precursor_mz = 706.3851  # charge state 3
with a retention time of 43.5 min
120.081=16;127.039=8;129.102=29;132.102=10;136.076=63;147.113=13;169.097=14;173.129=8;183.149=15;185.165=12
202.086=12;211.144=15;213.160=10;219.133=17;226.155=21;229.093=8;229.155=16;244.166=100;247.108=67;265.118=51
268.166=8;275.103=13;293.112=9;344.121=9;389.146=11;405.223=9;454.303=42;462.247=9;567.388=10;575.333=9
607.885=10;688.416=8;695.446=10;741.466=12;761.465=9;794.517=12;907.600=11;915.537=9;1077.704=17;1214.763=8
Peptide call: EYNNDPAVHGILVQLPLPK (prob. 99%)
Mods: none; Bonds covered: 11 of 18; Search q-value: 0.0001; Neutral mass: 2116.133 Da
What each peak is:
129.102 y_1-H2O
136.076 immonium Y
147.113 y_1
169.097 int(PA)
183.149 int(LP-CO)
185.165 int(LV-CO)
211.144 int(LP)
213.160 int(LV)
226.155 y_2-H2O
229.093 int(NN)
244.166 y_2
265.118 a_2
268.166 int(PAV)
275.103 b_2-H2O
293.112 b_2
344.121 int(NND)
389.146 b_3-H2O
405.223 int(PAVH)
454.303 y_4
462.247 int(PAVHG)
567.388 y_5
575.333 int(PAVHGI)
607.885 y_11++
695.446 y_6
741.466 y_14++
794.517 y_7
907.600 y_8
1077.704 y_10
1214.763 y_11

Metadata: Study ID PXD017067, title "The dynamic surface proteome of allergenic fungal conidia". Live conidia washed in ammonium bicarbonate, shaved with trypsin for 5 min, filtered and dried; secreted proteins purified by C4 SPE and digested. Nano-RSLC C18 reversed-phase, Q Exactive Plus/HF, positive mode, Top10 DDA with HCD. Conditions of this sample: organism: Alternaria alternata; material: resting conidia. The enzyme used for digestion was trypsin.